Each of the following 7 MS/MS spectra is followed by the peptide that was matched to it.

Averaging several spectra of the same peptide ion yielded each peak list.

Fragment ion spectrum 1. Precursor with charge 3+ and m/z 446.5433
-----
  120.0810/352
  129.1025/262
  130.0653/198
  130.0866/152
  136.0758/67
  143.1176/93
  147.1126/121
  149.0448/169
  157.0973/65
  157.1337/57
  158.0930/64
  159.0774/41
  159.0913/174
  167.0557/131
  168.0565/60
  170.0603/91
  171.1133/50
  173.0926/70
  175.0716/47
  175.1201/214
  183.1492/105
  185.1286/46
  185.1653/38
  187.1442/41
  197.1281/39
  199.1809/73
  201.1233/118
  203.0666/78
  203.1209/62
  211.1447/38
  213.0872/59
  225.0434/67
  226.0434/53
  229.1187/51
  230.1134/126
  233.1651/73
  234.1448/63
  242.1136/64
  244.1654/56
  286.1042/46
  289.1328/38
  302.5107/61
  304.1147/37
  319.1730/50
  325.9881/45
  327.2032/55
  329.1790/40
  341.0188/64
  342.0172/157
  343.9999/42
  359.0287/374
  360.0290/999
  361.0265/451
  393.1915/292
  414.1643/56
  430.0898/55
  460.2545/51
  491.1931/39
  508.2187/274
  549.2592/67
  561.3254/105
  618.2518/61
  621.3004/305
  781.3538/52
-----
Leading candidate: SDTQWVIDSMR [0.99]
Matched intensity: 23% | Cleavages seen: 7 of 10 | Source protein: Galactose/methyl galactoside import ATP-binding protein MglA (mglA, P0AAG8) | Species: Escherichia coli
Peak identities:
-----
  120.0810/352 unassigned
  129.1025/262 unassigned
  130.0653/198 unassigned
  130.0866/152 unassigned
  136.0758/67 unassigned
  143.1176/93 unassigned
  147.1126/121 unassigned
  149.0448/169 unassigned
  157.0973/65 unassigned
  157.1337/57 unassigned
  158.0930/64 y1-NH3
  159.0774/41 unassigned
  159.0913/174 immonium W
  167.0557/131 unassigned
  168.0565/60 unassigned
  170.0603/91 unassigned
  171.1133/50 unassigned
  173.0926/70 unassigned
  175.0716/47 a2
  175.1201/214 y1
  183.1492/105 unassigned
  185.1286/46 unassigned
  185.1653/38 unassigned
  187.1442/41 unassigned
  197.1281/39 unassigned
  199.1809/73 unassigned
  201.1233/118 unassigned
  203.0666/78 b2
  203.1209/62 unassigned
  211.1447/38 unassigned
  213.0872/59 unassigned
  225.0434/67 unassigned
  226.0434/53 unassigned
  229.1187/51 unassigned
  230.1134/126 unassigned
  233.1651/73 unassigned
  234.1448/63 unassigned
  242.1136/64 unassigned
  244.1654/56 unassigned
  286.1042/46 b3-H2O
  289.1328/38 y2-NH3
  302.5107/61 unassigned
  304.1147/37 b3
  319.1730/50 unassigned
  325.9881/45 unassigned
  327.2032/55 unassigned
  329.1790/40 unassigned
  341.0188/64 unassigned
  342.0172/157 unassigned
  343.9999/42 unassigned
  359.0287/374 unassigned
  360.0290/999 unassigned
  361.0265/451 unassigned
  393.1915/292 y3
  414.1643/56 b4-H2O
  430.0898/55 unassigned
  460.2545/51 unassigned
  491.1931/39 y4-NH3
  508.2187/274 y4
  549.2592/67 unassigned
  561.3254/105 unassigned
  618.2518/61 b5
  621.3004/305 y5
  781.3538/52 unassigned
-----

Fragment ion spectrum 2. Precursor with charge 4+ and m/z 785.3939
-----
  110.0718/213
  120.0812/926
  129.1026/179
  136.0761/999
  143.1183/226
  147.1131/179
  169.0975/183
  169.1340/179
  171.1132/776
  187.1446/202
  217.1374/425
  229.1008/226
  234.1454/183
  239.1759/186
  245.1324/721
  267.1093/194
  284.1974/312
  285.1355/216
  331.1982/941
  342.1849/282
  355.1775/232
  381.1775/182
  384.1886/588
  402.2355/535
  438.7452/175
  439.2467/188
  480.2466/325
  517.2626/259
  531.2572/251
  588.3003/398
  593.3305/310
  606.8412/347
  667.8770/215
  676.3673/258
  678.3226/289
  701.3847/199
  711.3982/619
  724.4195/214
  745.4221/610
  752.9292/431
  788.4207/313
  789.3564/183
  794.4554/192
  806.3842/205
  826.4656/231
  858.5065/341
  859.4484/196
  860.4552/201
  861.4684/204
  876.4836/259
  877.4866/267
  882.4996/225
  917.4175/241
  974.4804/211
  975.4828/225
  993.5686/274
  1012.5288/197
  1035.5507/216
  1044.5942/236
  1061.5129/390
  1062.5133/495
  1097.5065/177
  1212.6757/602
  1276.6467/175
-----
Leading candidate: RPLLC[+57.0215]APGKPMLLGFSESSYQQFFHEV [0.90]
Matched intensity: 34% | Cleavages seen: 11 of 26
Peak identities:
-----
  110.0718/213 immonium H
  120.0812/926 immonium F
  129.1026/179 unassigned
  136.0761/999 immonium Y
  143.1183/226 unassigned
  147.1131/179 unassigned
  169.0975/183 unassigned
  169.1340/179 unassigned
  171.1132/776 unassigned
  187.1446/202 unassigned
  217.1374/425 unassigned
  229.1008/226 unassigned
  234.1454/183 unassigned
  239.1759/186 unassigned
  245.1324/721 unassigned
  267.1093/194 unassigned
  284.1974/312 internal-LLG
  285.1355/216 unassigned
  331.1982/941 unassigned
  342.1849/282 internal-PML
  355.1775/232 unassigned
  381.1775/182 unassigned
  384.1886/588 y3
  402.2355/535 unassigned
  438.7452/175 unassigned
  439.2467/188 unassigned
  480.2466/325 unassigned
  517.2626/259 unassigned
  531.2572/251 y4
  588.3003/398 unassigned
  593.3305/310 unassigned
  606.8412/347 unassigned
  667.8770/215 b12^2+
  676.3673/258 unassigned
  678.3226/289 y5
  701.3847/199 unassigned
  711.3982/619 b6
  724.4195/214 b13^2+
  745.4221/610 unassigned
  752.9292/431 b14^2+
  788.4207/313 unassigned
  789.3564/183 y6-NH3
  794.4554/192 unassigned
  806.3842/205 y6
  826.4656/231 b15^2+
  858.5065/341 unassigned
  859.4484/196 unassigned
  860.4552/201 unassigned
  861.4684/204 b16-NH3^2+
  876.4836/259 unassigned
  877.4866/267 unassigned
  882.4996/225 unassigned
  917.4175/241 y7-NH3
  974.4804/211 unassigned
  975.4828/225 unassigned
  993.5686/274 b9
  1012.5288/197 b19-H2O^2+
  1035.5507/216 unassigned
  1044.5942/236 unassigned
  1061.5129/390 unassigned
  1062.5133/495 unassigned
  1097.5065/177 y8
  1212.6757/602 unassigned
  1276.6467/175 unassigned
-----

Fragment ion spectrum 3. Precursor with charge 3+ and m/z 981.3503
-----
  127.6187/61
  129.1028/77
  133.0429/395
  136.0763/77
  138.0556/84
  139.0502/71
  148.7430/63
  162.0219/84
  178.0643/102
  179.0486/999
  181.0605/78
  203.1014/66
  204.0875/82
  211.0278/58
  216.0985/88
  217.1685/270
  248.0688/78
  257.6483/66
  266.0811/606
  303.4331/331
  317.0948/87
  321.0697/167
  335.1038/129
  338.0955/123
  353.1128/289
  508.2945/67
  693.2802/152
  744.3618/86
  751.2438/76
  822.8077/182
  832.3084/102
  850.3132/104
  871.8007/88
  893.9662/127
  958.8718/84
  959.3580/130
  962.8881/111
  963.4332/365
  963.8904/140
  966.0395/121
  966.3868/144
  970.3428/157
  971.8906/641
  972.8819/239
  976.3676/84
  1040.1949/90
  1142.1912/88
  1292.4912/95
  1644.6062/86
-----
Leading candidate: SQC[+57.0215]C[+57.0215]QSVC[+57.0215]C[+57.0215]QPTC[+57.0215]C[+57.0215]RPSC[+57.0215]C[+57.0215]ISSC[+57.0215] [0.90]
Matched intensity: 41% | Cleavages seen: 8 of 22
Peak identities:
-----
  127.6187/61 unassigned
  129.1028/77 unassigned
  133.0429/395 immonium C(cam)
  136.0763/77 unassigned
  138.0556/84 unassigned
  139.0502/71 unassigned
  148.7430/63 unassigned
  162.0219/84 unassigned
  178.0643/102 unassigned
  179.0486/999 y1
  181.0605/78 unassigned
  203.1014/66 unassigned
  204.0875/82 unassigned
  211.0278/58 unassigned
  216.0985/88 b2
  217.1685/270 unassigned
  248.0688/78 y2-H2O
  257.6483/66 unassigned
  266.0811/606 y2
  303.4331/331 unassigned
  317.0948/87 unassigned
  321.0697/167 unassigned
  335.1038/129 y3-H2O
  338.0955/123 unassigned
  353.1128/289 y3
  508.2945/67 unassigned
  693.2802/152 unassigned
  744.3618/86 unassigned
  751.2438/76 b6
  822.8077/182 y13^2+
  832.3084/102 b7-H2O
  850.3132/104 b7
  871.8007/88 unassigned
  893.9662/127 unassigned
  958.8718/84 unassigned
  959.3580/130 unassigned
  962.8881/111 unassigned
  963.4332/365 unassigned
  963.8904/140 unassigned
  966.0395/121 unassigned
  966.3868/144 unassigned
  970.3428/157 y8
  971.8906/641 unassigned
  972.8819/239 unassigned
  976.3676/84 unassigned
  1040.1949/90 unassigned
  1142.1912/88 unassigned
  1292.4912/95 unassigned
  1644.6062/86 y13
-----

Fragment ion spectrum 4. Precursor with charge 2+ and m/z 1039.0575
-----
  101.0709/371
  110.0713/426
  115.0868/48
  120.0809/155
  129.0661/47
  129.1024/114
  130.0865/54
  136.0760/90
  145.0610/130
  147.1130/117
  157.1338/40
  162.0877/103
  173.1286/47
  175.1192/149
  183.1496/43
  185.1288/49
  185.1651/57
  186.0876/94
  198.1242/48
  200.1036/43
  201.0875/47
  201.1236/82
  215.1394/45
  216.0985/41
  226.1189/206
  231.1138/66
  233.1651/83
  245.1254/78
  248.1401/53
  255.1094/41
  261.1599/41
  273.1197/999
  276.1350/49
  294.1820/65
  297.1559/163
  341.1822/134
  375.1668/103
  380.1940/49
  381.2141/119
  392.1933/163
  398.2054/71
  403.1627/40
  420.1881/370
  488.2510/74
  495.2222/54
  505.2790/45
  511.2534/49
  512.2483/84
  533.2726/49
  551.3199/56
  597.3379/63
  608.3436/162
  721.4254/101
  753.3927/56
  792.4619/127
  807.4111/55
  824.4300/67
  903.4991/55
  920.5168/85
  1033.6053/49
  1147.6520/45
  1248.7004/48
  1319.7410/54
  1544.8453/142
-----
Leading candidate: SGQFIPQATNLQALGGISFK [0.99]
Matched intensity: 73% | Cleavages seen: 16 of 19 | Source protein: tRNA-modifying protein YgfZ (ygfZ, P0ADE8) | Species: Escherichia coli
Peak identities:
-----
  101.0709/371 immonium Q
  110.0713/426 unassigned
  115.0868/48 unassigned
  120.0809/155 immonium F
  129.0661/47 unassigned
  129.1024/114 y1-H2O
  130.0865/54 y1-NH3
  136.0760/90 unassigned
  145.0610/130 b2
  147.1130/117 y1
  157.1338/40 internal-AL-CO
  162.0877/103 unassigned
  173.1286/47 internal-IS-CO
  175.1192/149 unassigned
  183.1496/43 unassigned
  185.1288/49 internal-AL
  185.1651/57 unassigned
  186.0876/94 internal-GQ
  198.1242/48 internal-PQ-CO
  200.1036/43 internal-QA
  201.0875/47 unassigned
  201.1236/82 internal-IS
  215.1394/45 unassigned
  216.0985/41 internal-TN
  226.1189/206 internal-PQ
  231.1138/66 unassigned
  233.1651/83 internal-FI-CO
  245.1254/78 a3
  248.1401/53 internal-QF-CO
  255.1094/41 b3-H2O
  261.1599/41 internal-FI
  273.1197/999 b3
  276.1350/49 internal-QF
  294.1820/65 y2
  297.1559/163 internal-PQA
  341.1822/134 unassigned
  375.1668/103 unassigned
  380.1940/49 unassigned
  381.2141/119 y3
  392.1933/163 a4
  398.2054/71 internal-PQAT
  403.1627/40 b4-NH3
  420.1881/370 b4
  488.2510/74 unassigned
  495.2222/54 unassigned
  505.2790/45 a5
  511.2534/49 unassigned
  512.2483/84 internal-PQATN
  533.2726/49 b5
  551.3199/56 y5
  597.3379/63 unassigned
  608.3436/162 y6
  721.4254/101 y7
  753.3927/56 unassigned
  792.4619/127 y8
  807.4111/55 unassigned
  824.4300/67 unassigned
  903.4991/55 y9-NH3
  920.5168/85 y9
  1033.6053/49 y10
  1147.6520/45 y11
  1248.7004/48 y12
  1319.7410/54 y13
  1544.8453/142 y15
-----

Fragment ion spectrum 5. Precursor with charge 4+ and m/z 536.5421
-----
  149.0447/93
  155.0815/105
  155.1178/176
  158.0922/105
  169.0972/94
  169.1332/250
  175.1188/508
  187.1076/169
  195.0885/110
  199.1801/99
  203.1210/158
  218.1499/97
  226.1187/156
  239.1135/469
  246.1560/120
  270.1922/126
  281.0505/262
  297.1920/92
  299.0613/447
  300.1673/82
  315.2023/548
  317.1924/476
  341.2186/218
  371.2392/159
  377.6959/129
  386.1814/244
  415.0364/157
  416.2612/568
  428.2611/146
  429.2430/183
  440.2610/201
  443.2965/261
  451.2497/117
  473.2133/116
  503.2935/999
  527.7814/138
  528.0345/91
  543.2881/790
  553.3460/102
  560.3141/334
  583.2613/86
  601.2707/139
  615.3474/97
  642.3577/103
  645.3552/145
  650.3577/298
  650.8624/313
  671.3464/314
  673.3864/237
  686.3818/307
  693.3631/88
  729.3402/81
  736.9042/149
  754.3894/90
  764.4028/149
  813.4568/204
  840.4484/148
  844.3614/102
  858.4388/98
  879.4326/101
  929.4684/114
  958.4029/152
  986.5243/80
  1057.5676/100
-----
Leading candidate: RLTGDQTAALRDSLSDKPAK [0.99]
Matched intensity: 29% | Cleavages seen: 13 of 19 | Source protein: Alkaline phosphatase (phoA, P00634) | Species: Escherichia coli
Peak identities:
-----
  149.0447/93 unassigned
  155.0815/105 unassigned
  155.1178/176 unassigned
  158.0922/105 unassigned
  169.0972/94 unassigned
  169.1332/250 unassigned
  175.1188/508 unassigned
  187.1076/169 unassigned
  195.0885/110 unassigned
  199.1801/99 unassigned
  203.1210/158 unassigned
  218.1499/97 y2
  226.1187/156 unassigned
  239.1135/469 unassigned
  246.1560/120 unassigned
  270.1922/126 b2
  281.0505/262 unassigned
  297.1920/92 y3-H2O
  299.0613/447 unassigned
  300.1673/82 unassigned
  315.2023/548 y3
  317.1924/476 unassigned
  341.2186/218 unassigned
  371.2392/159 b3
  377.6959/129 b7-H2O^2+
  386.1814/244 unassigned
  415.0364/157 unassigned
  416.2612/568 unassigned
  428.2611/146 b4
  429.2430/183 unassigned
  440.2610/201 unassigned
  443.2965/261 y4
  451.2497/117 unassigned
  473.2133/116 unassigned
  503.2935/999 unassigned
  527.7814/138 unassigned
  528.0345/91 unassigned
  543.2881/790 b5
  553.3460/102 unassigned
  560.3141/334 unassigned
  583.2613/86 unassigned
  601.2707/139 unassigned
  615.3474/97 y11^2+
  642.3577/103 unassigned
  645.3552/145 y6
  650.3577/298 unassigned
  650.8624/313 y12^2+
  671.3464/314 b6
  673.3864/237 unassigned
  686.3818/307 y13^2+
  693.3631/88 b13^2+
  729.3402/81 unassigned
  736.9042/149 y14^2+
  754.3894/90 b7-H2O
  764.4028/149 unassigned
  813.4568/204 unassigned
  840.4484/148 unassigned
  844.3614/102 unassigned
  858.4388/98 unassigned
  879.4326/101 unassigned
  929.4684/114 unassigned
  958.4029/152 unassigned
  986.5243/80 unassigned
  1057.5676/100 unassigned
-----

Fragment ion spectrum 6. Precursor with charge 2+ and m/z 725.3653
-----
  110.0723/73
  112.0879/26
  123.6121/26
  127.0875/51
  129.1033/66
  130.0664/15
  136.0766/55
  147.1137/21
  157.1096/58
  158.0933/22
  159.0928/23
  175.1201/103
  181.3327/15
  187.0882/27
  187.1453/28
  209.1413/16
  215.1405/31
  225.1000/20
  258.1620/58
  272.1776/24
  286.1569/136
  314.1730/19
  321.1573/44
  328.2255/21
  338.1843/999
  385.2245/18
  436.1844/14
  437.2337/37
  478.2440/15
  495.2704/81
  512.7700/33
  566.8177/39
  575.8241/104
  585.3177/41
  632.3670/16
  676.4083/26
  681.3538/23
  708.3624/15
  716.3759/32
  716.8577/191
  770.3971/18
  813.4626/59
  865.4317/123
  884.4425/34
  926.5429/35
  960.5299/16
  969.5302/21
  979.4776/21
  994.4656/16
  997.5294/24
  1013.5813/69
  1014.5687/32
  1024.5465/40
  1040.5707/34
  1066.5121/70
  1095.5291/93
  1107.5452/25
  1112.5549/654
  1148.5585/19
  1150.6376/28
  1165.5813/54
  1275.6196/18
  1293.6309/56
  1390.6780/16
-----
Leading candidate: RWLEANNIDYR [0.99]
Matched intensity: 60% | Cleavages seen: 9 of 10 | Source protein: Protein YffB (yffB, P24178) | Species: Escherichia coli
Peak identities:
-----
  110.0723/73 unassigned
  112.0879/26 immonium R-NH3
  123.6121/26 unassigned
  127.0875/51 unassigned
  129.1033/66 unassigned
  130.0664/15 unassigned
  136.0766/55 immonium Y
  147.1137/21 unassigned
  157.1096/58 y1-H2O
  158.0933/22 y1-NH3
  159.0928/23 immonium W
  175.1201/103 y1
  181.3327/15 unassigned
  187.0882/27 unassigned
  187.1453/28 unassigned
  209.1413/16 unassigned
  215.1405/31 unassigned
  225.1000/20 unassigned
  258.1620/58 unassigned
  272.1776/24 unassigned
  286.1569/136 unassigned
  314.1730/19 internal-LEA
  321.1573/44 y2-NH3
  328.2255/21 unassigned
  338.1843/999 y2
  385.2245/18 unassigned
  436.1844/14 y3-NH3
  437.2337/37 unassigned
  478.2440/15 unassigned
  495.2704/81 unassigned
  512.7700/33 unassigned
  566.8177/39 unassigned
  575.8241/104 unassigned
  585.3177/41 b4
  632.3670/16 unassigned
  676.4083/26 unassigned
  681.3538/23 unassigned
  708.3624/15 unassigned
  716.3759/32 unassigned
  716.8577/191 precursor-NH3^2+
  770.3971/18 b6
  813.4626/59 unassigned
  865.4317/123 unassigned
  884.4425/34 b7
  926.5429/35 unassigned
  960.5299/16 unassigned
  969.5302/21 a8
  979.4776/21 unassigned
  994.4656/16 y8
  997.5294/24 b8
  1013.5813/69 unassigned
  1014.5687/32 unassigned
  1024.5465/40 unassigned
  1040.5707/34 unassigned
  1066.5121/70 unassigned
  1095.5291/93 b9-NH3
  1107.5452/25 y9
  1112.5549/654 b9
  1148.5585/19 unassigned
  1150.6376/28 unassigned
  1165.5813/54 unassigned
  1275.6196/18 b10
  1293.6309/56 y10
  1390.6780/16 unassigned
-----

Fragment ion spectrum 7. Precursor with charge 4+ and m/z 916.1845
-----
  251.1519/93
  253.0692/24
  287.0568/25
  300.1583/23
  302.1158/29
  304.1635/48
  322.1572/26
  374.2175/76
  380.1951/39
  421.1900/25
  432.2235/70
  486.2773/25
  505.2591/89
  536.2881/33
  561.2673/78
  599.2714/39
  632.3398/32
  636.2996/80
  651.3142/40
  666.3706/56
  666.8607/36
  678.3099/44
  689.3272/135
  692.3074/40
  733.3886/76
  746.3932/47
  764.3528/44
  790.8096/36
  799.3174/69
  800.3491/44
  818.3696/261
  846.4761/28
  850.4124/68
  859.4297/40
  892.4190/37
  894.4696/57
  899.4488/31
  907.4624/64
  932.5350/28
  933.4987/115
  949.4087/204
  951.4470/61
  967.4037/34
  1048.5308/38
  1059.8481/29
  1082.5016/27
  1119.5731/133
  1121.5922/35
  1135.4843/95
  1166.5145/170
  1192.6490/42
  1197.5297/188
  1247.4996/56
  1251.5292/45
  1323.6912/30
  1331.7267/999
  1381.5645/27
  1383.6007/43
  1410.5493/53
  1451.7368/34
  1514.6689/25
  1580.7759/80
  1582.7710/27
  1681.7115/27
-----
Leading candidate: RILFYTGVN[+0.9840]HKIGEVHDGAATMDWMEQEQER [0.90]
Matched intensity: 26% | Cleavages seen: 11 of 30 | Source protein: Elongation factor G (fusA, P0A6M8) | Species: Escherichia coli
Peak identities:
-----
  251.1519/93 unassigned
  253.0692/24 unassigned
  287.0568/25 unassigned
  300.1583/23 internal-IGE
  302.1158/29 unassigned
  304.1635/48 y2
  322.1572/26 unassigned
  374.2175/76 unassigned
  380.1951/39 unassigned
  421.1900/25 unassigned
  432.2235/70 y3
  486.2773/25 unassigned
  505.2591/89 unassigned
  536.2881/33 unassigned
  561.2673/78 y4
  599.2714/39 unassigned
  632.3398/32 unassigned
  636.2996/80 unassigned
  651.3142/40 unassigned
  666.3706/56 unassigned
  666.8607/36 unassigned
  678.3099/44 unassigned
  689.3272/135 y5
  692.3074/40 unassigned
  733.3886/76 unassigned
  746.3932/47 unassigned
  764.3528/44 unassigned
  790.8096/36 unassigned
  799.3174/69 unassigned
  800.3491/44 y6-H2O
  818.3696/261 y6
  846.4761/28 unassigned
  850.4124/68 unassigned
  859.4297/40 unassigned
  892.4190/37 unassigned
  894.4696/57 unassigned
  899.4488/31 unassigned
  907.4624/64 unassigned
  932.5350/28 b8-H2O
  933.4987/115 unassigned
  949.4087/204 y7
  951.4470/61 unassigned
  967.4037/34 y16^2+
  1048.5308/38 unassigned
  1059.8481/29 unassigned
  1082.5016/27 unassigned
  1119.5731/133 unassigned
  1121.5922/35 unassigned
  1135.4843/95 y8
  1166.5145/170 y20^2+
  1192.6490/42 unassigned
  1197.5297/188 unassigned
  1247.4996/56 unassigned
  1251.5292/45 unassigned
  1323.6912/30 unassigned
  1331.7267/999 unassigned
  1381.5645/27 y10
  1383.6007/43 unassigned
  1410.5493/53 unassigned
  1451.7368/34 unassigned
  1514.6689/25 unassigned
  1580.7759/80 unassigned
  1582.7710/27 unassigned
  1681.7115/27 y14
-----

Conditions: Biological source: Escherichia coli. How were the ions fragmented? By HCD.